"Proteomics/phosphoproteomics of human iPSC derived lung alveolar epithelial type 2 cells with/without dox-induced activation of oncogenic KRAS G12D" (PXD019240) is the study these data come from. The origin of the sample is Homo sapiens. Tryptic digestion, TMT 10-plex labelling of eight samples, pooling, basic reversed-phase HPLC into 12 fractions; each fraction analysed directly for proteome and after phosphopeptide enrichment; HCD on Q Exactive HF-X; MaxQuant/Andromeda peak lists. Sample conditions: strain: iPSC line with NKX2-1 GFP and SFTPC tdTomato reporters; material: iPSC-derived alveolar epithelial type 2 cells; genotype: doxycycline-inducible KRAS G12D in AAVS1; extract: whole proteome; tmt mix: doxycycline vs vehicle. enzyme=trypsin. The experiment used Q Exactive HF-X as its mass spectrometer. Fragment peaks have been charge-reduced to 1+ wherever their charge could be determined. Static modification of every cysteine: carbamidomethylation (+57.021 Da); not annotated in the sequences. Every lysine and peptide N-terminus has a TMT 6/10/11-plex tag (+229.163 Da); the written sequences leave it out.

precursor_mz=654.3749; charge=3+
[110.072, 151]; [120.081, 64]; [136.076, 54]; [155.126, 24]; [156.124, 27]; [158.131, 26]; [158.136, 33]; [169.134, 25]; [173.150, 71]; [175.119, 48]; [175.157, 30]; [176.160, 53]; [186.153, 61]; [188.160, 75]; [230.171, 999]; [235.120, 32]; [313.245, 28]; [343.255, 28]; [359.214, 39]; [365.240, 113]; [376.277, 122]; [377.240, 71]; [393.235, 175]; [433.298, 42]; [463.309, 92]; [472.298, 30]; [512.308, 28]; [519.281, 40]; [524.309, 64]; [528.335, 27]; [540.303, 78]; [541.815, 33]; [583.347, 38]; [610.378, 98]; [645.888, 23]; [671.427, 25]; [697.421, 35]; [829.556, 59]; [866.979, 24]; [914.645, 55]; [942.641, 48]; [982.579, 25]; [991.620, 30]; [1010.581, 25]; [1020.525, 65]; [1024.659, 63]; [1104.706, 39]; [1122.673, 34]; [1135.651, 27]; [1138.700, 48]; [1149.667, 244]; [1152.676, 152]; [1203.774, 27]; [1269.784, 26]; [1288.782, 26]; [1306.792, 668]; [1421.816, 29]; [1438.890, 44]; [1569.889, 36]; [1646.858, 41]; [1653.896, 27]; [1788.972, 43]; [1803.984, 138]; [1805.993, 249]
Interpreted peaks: y1 +K = 376.277, y2 +S = 463.309, y3 +F = 610.378, y5 +GK = 1024.659, y6 +N = 1138.700, y8 +PA = 1306.792, y9 +D = 1421.816, b1 +Y = 393.235, b2 +F = 540.303, y8-18 = 1288.782, a1 = 365.240, a2 = 512.308, int(PANGK) = 697.421, F immonium = 120.081, Y immonium = 136.076, cleaved tag = 230.171
Top hit: YFDPANGKFSK
Conf.: very strong
Modified residues: only the fixed ones; Formula: C84[13C]12H144N17[15N]3O23; Calculated mass: 1960.1027 Da; Explained intensity: 51%; Cleavages seen: 8 of 10; Protein's organism: Homo sapiens; Stretches of unproven order: P4-A5, G7-K8